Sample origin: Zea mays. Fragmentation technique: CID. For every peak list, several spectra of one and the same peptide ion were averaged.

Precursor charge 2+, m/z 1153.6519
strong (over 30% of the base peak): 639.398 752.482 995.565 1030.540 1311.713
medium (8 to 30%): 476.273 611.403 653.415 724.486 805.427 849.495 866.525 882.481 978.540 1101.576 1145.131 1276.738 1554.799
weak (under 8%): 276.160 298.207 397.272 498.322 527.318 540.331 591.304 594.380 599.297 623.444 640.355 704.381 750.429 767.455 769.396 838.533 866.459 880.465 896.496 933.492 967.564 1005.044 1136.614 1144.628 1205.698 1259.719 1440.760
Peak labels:
y2	276.160
b3	298.207
b4	397.272
y4	476.273
y5	591.304
a6	611.403
b6	639.398
y6	704.381
a7	724.486
b7	752.482
y15-NH3++	769.396
y7	805.427
a8	838.533
b8-NH3	849.495
b8	866.525
y17-NH3++	882.481
y9	933.492
a9	967.564
b9-NH3	978.540
b9	995.565
y19++	1005.044
y10	1030.540
y11	1101.576
p-H2O++	1144.628
p-NH3++	1145.131
b11	1205.698
b12-NH3	1259.719
b12	1276.738
y13	1311.713
y14	1440.760
y15	1554.799
Top hit: LLAVELLNEPLAPGATLDSLTR (confidence 0.99)
Elemental formula: C103H176N26O33; Matched intensity: 90%